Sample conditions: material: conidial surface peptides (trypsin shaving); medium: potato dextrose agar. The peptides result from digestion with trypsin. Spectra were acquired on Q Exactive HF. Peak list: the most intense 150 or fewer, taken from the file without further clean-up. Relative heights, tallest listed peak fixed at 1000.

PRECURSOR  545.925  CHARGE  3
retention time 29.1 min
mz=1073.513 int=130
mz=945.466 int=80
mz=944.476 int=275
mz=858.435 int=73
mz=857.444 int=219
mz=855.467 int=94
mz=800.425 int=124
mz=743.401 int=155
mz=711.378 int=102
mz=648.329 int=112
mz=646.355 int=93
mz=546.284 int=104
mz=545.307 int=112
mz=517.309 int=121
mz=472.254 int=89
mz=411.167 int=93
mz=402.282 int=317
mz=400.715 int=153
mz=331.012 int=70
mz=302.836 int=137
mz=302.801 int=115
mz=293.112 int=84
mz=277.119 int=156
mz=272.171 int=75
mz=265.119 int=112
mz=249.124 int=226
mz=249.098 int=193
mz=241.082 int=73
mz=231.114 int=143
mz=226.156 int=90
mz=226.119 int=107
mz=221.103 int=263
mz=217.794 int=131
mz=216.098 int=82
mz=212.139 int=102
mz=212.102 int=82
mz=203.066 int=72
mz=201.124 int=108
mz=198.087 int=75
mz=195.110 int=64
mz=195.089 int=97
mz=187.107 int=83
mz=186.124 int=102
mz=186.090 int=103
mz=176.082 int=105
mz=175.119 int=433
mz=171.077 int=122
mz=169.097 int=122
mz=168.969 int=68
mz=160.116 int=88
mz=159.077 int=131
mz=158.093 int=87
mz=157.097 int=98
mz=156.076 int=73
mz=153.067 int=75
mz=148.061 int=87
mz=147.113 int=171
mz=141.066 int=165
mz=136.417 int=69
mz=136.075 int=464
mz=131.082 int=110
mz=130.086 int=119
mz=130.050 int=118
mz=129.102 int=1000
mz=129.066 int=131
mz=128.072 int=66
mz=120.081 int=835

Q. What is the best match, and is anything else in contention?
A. {"ASQFEESGGPEDKVR": "high"}

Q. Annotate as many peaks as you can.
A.
| m/z | ion |
|---|---|
| 120.081 | imm(F) |
| 131.082 | a2 |
| 141.066 | b2-H2O |
| 158.093 | y1-NH3 |
| 159.077 | b2 |
| 175.119 | y1 |
| 212.102 | int(GGP) |
| 400.715 | y7^2+ |
| 402.282 | y3 |
| 517.309 | y4 |
| 646.355 | y5 |
| 743.401 | y6 |
| 800.425 | y7 |
| 857.444 | y8 |
| 944.476 | y9 |
| 1073.513 | y10 |

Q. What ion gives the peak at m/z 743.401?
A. m/z 743.401 is y6: the last 6 residues (PEDKVR), charge 1+.

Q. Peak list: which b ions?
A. b2.

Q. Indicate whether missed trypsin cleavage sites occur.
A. Yes; the enzyme missed 1, after K13.

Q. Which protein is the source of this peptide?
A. Conidiation-specific protein 6 (CNMCM8927_007603, A0AAN6BNW7, Aspergillus lentulus), residues 85 to 99; the same sequence is also encoded elsewhere (other genes: 1).